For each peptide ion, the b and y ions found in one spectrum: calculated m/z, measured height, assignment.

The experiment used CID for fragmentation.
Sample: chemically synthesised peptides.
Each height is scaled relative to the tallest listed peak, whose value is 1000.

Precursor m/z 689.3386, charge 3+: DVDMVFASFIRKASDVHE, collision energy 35
215.103: 28 "b2"; 250.111: 2 "y4^2"; 285.119: 35 "y2"; 329.146: 11 "y6^2"; 330.130: 115 "b3"; 384.188: 118 "y3";
393.193: 8 "y7^2"; 461.170: 76 "b4"; 471.244: 29 "y8^2"; 499.215: 10 "y4"; 527.786: 27 "y9^2"; 560.238: 83 "b5";
586.247: 45 "y5"; 601.320: 90 "y10^2"; 641.318: 54 "b11^2"; 644.836: 174 "y11^2"; 657.284: 113 "y6"; 680.354: 217 "y12^2";
705.366: 7 "b12^2"; 707.307: 26 "b6"; 740.884: 33 "b13^2"; 753.889: 435 "y13^2"; 778.344: 78 "b7"; 784.401: 37 "b14^2";
785.379: 39 "y7"; 803.423: 447 "y14^2"; 841.914: 400 "b15^2"; 865.376: 46 "b8"; 868.943: 146 "y15^2"; 891.448: 48 "b16^2";
926.457: 1000 "y16^2"; 941.480: 20 "y8"; 959.978: 209 "b17^2"; 975.991: 16 "y17^2"; 1012.444: 7 "b9"; 1054.564: 8 "y9";
1125.529: 8 "b10"; 1201.632: 2 "y10"; 1281.630: 2 "b11"; 1288.664: 1 "y11"; 1480.762: 1 "b13"; 1567.794: 6 "b14";
1736.879: 1 "y15"

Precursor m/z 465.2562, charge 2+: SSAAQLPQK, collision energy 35
147.113: 158 "y1"; 175.071: 261 "b2"; 243.158: 9 "y4^2"; 246.108: 194 "b3"; 275.171: 50 "y2"; 307.187: 25 "y5^2";
317.146: 311 "b4"; 342.706: 34 "y6^2"; 372.224: 1000 "y3"; 378.224: 525 "y7^2"; 421.740: 141 "y8^2"; 445.204: 393 "b5";
485.308: 788 "y4"; 558.288: 558 "b6"; 613.367: 654 "y5"; 655.341: 39 "b7"; 684.404: 657 "y6"; 755.441: 933 "y7";
783.400: 193 "b8"; 842.473: 21 "y8"

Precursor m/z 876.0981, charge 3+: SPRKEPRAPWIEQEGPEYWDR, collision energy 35
290.146: 5 "y2"; 320.148: 2 "y4^2"; 341.193: 28 "b3"; 348.195: 2 "b6^2"; 426.246: 14 "b7^2"; 433.196: 6 "y6^2";
461.706: 15 "y7^2"; 461.764: 15 "b8^2"; 469.288: 103 "b4"; 476.225: 19 "y3"; 510.291: 2 "b9^2"; 526.228: 7 "y8^2";
590.257: 5 "y9^2"; 598.331: 195 "b5"; 603.331: 9 "b10^2"; 639.289: 137 "y4"; 659.873: 24 "b11^2"; 695.383: 9 "b6";
724.394: 168 "b12^2"; 768.331: 21 "y5"; 788.423: 51 "b13^2"; 804.360: 8 "y12^2"; 851.485: 26 "b7"; 852.886: 274 "y13^2";
852.944: 274 "b14^2"; 865.384: 35 "y6"; 881.455: 15 "b15^2"; 888.405: 11 "y14^2"; 922.405: 245 "y7"; 922.522: 245 "b8";
929.982: 19 "b16^2"; 966.455: 8 "y15^2"; 994.503: 290 "b17^2"; 1014.982: 1000 "y16^2"; 1019.574: 7 "b9"; 1051.448: 51 "y8";
1076.035: 70 "b18^2"; 1079.503: 27 "y17^2"; 1143.551: 82 "y18^2"; 1169.074: 36 "b19^2"; 1179.506: 79 "y9"; 1205.654: 9 "b10";
1221.601: 4 "y19^2"; 1226.588: 590 "b20^2"; 1308.549: 42 "y10"; 1318.738: 2 "b11"; 1421.633: 22 "y11"; 1447.781: 1 "b12";
1575.839: 2 "b13"; 1607.713: 4 "y12"; 1704.765: 31 "y13"; 1704.882: 31 "b14"; 1775.802: 19 "y14"

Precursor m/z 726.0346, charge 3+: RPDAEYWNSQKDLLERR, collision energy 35
254.161: 103 "b2"; 285.138: 2 "b5^2"; 287.177: 11 "y4^2"; 331.220: 130 "y2"; 343.719: 426 "y5^2"; 369.188: 194 "b3";
401.233: 42 "y6^2"; 440.225: 25 "b4"; 459.709: 17 "b7^2"; 460.263: 17 "y3"; 465.280: 30 "y7^2"; 516.730: 34 "b8^2";
529.309: 24 "y8^2"; 560.246: 34 "b9^2"; 569.268: 105 "b5"; 572.825: 18 "y9^2"; 573.347: 44 "y4"; 629.847: 17 "y10^2";
686.431: 191 "y5"; 688.323: 35 "b11^2"; 732.331: 83 "b6"; 745.837: 164 "b12^2"; 801.458: 58 "y6"; 802.379: 45 "b13^2";
804.418: 246 "y12^2"; 868.939: 25 "y13^2"; 904.458: 1000 "y14^2"; 918.410: 105 "b7"; 923.442: 164 "b15^2"; 929.553: 21 "y7";
961.971: 513 "y15^2"; 1001.492: 377 "b16^2"; 1010.498: 538 "y16^2"; 1032.453: 91 "b8"; 1057.611: 7 "y8"; 1119.485: 39 "b9";
1144.643: 6 "y9"; 1247.544: 77 "b10"; 1258.686: 2 "y10"; 1375.639: 13 "b11"; 1490.666: 119 "b12"; 1603.750: 1 "b13";
1716.834: 1 "b14"; 1845.877: 8 "b15"

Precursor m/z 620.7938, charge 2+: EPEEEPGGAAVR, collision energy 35
175.119: 9 "y1"; 227.103: 2 "b2"; 265.656: 1 "y6^2"; 274.187: 46 "y2"; 314.182: 24 "y7^2"; 345.224: 125 "y3";
356.145: 4 "b3"; 416.262: 36 "y4"; 443.225: 2 "y9^2"; 473.283: 42 "y5"; 485.188: 9 "b4"; 507.746: 31 "y10^2";
530.305: 36 "y6"; 556.273: 3 "y11^2"; 614.230: 6 "b5"; 627.357: 1000 "y7"; 711.283: 1 "b6"; 756.400: 178 "y8";
768.305: 1 "b7"; 825.326: 1 "b8"; 885.442: 43 "y9"; 896.363: 2 "b9"; 967.400: 2 "b10"; 1014.485: 10 "y10";
1066.469: 4 "b11"; 1111.538: 1 "y11"

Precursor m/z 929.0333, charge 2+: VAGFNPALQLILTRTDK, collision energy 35
262.140: 8 "y2"; 363.187: 53 "y3"; 375.203: 35 "b4"; 480.298: 23 "y8^2"; 489.246: 161 "b5"; 519.289: 146 "y4";
544.327: 16 "y9^2"; 586.298: 50 "b6"; 620.336: 275 "y5"; 636.388: 82 "y11^2"; 657.336: 76 "b7"; 684.914: 214 "y12^2";
733.420: 666 "y6"; 741.936: 435 "y13^2"; 770.420: 167 "b8"; 798.467: 134 "b15^2"; 815.470: 189 "y14^2"; 843.981: 774 "y15^2";
846.504: 404 "y7"; 855.981: 179 "b16^2"; 879.499: 316 "y16^2"; 959.588: 418 "y8"; 1011.562: 139 "b10"; 1087.647: 417 "y9";
1124.646: 198 "b11"; 1200.731: 293 "y10"; 1237.730: 48 "b12"; 1271.768: 103 "y11"; 1338.778: 32 "b13"; 1368.821: 1000 "y12";
1482.864: 191 "y13"; 1494.879: 111 "b14"; 1595.927: 69 "b15"; 1686.954: 17 "y15"; 1710.954: 101 "b16"

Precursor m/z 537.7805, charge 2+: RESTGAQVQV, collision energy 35
246.145: 237 "y2"; 286.151: 19 "b2"; 301.648: 8 "b6^2"; 345.213: 120 "y3"; 365.678: 79 "b7^2"; 373.183: 41 "b3";
415.212: 565 "b8^2"; 473.272: 116 "y4"; 474.231: 66 "b4"; 479.241: 1000 "b9^2"; 531.252: 17 "b5"; 544.309: 4 "y5";
601.330: 21 "y6"; 602.289: 152 "b6"; 702.378: 39 "y7"; 730.348: 443 "b7"; 789.410: 10 "y8"; 829.416: 626 "b8";
918.453: 1 "y9"; 957.475: 39 "b9"

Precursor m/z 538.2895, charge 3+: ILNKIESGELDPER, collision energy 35
175.119: 16 "y1"; 201.111: 44 "y3^2"; 227.175: 123 "b2"; 235.160: 4 "b4^2"; 258.624: 16 "y4^2"; 291.702: 2 "b5^2";
304.162: 12 "y2"; 315.166: 73 "y5^2"; 341.218: 31 "b3"; 356.224: 32 "b6^2"; 399.740: 18 "b7^2"; 401.214: 486 "y3";
408.198: 19 "y7^2"; 428.250: 30 "b8^2"; 451.714: 50 "y8^2"; 469.313: 30 "b4"; 492.772: 322 "b9^2"; 516.236: 371 "y9^2";
516.241: 371 "y4"; 549.314: 126 "b10^2"; 572.778: 22 "y10^2"; 582.397: 36 "b5"; 606.827: 258 "b11^2"; 629.325: 305 "y5";
636.825: 31 "y11^2"; 655.354: 6 "b12^2"; 693.847: 1000 "y12^2"; 711.440: 114 "b6"; 719.875: 9 "b13^2"; 750.389: 286 "y13^2";
758.368: 76 "y6"; 798.472: 42 "b7"; 815.389: 26 "y7"; 855.493: 36 "b8"; 902.421: 28 "y8"; 984.536: 177 "b9";
1031.464: 7 "y9"; 1097.620: 7 "b10"; 1144.548: 5 "y10"; 1212.647: 14 "b11"; 1309.700: 1 "b12"

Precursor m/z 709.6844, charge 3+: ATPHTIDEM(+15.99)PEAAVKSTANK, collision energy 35
217.124: 10 "y4^2"; 261.156: 49 "y2"; 270.145: 14 "b3"; 311.171: 11 "b6^2"; 332.193: 15 "y3"; 374.222: 72 "y7^2";
407.204: 40 "b4"; 409.740: 75 "y8^2"; 433.206: 50 "b8^2"; 433.241: 50 "y4"; 445.259: 317 "y9^2"; 506.724: 21 "b9^2";
508.251: 52 "b5"; 509.780: 59 "y10^2"; 520.273: 245 "y5"; 555.250: 63 "b10^2"; 558.306: 448 "y11^2"; 621.336: 152 "b6";
631.824: 357 "y12^2"; 648.367: 256 "y6"; 655.290: 108 "b12^2"; 696.345: 600 "y13^2"; 736.362: 110 "b7"; 740.343: 33 "b14^2";
747.436: 137 "y7"; 753.859: 436 "y14^2"; 804.390: 46 "b15^2"; 810.401: 486 "y15^2"; 818.473: 221 "y8"; 860.925: 764 "y16^2";
865.405: 81 "b8"; 889.510: 263 "y9"; 898.430: 58 "b17^2"; 929.454: 1000 "y17^2"; 933.949: 124 "b18^2"; 990.970: 141 "b19^2";
1012.440: 122 "b9"; 1018.553: 35 "y10"; 1028.504: 19 "y19^2"; 1109.493: 14 "b10"; 1115.605: 189 "y11"; 1238.536: 22 "b11";
1262.641: 10 "y12"; 1391.683: 7 "y13"; 1479.678: 18 "b14"

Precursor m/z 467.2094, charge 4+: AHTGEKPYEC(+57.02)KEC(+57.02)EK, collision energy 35
147.113: 24 "y1"; 184.090: 1 "b4^2"; 209.103: 223 "b2"; 231.779: 2 "y5^3"; 241.126: 7 "b7^3"; 276.155: 5 "y2";
283.118: 8 "y4^2"; 285.123: 2 "y6^3"; 310.151: 47 "b3"; 312.659: 12 "b6^2"; 328.137: 2 "y7^3"; 338.494: 5 "b9^3";
347.165: 12 "y5^2"; 361.185: 13 "b7^2"; 367.172: 8 "b4"; 382.492: 2 "y8^3"; 414.842: 716 "y9^3"; 427.181: 464 "y6^2";
434.536: 32 "b11^3"; 436.186: 78 "y3"; 442.717: 29 "b8^2"; 457.541: 42 "y10^3"; 477.550: 9 "b12^3"; 491.702: 29 "y7^2";
496.215: 80 "b5"; 507.238: 77 "b9^2"; 519.562: 225 "y12^3"; 553.245: 1000 "y13^3"; 565.229: 123 "y4"; 573.908: 176 "b14^3";
587.253: 65 "b10^2"; 598.931: 89 "y14^3"; 621.760: 794 "y9^2"; 624.310: 73 "b6"; 651.301: 28 "b11^2"; 685.808: 29 "y10^2";
693.324: 16 "y5"; 715.822: 3 "b12^2"; 750.329: 10 "y11^2"; 778.840: 6 "y12^2"; 829.363: 1 "y13^2"; 853.354: 11 "y6";
884.426: 3 "b8"; 982.397: 8 "y7"; 1013.469: 3 "b9"; 1145.460: 1 "y8"; 1173.499: 1 "b10"; 1242.513: 2 "y9"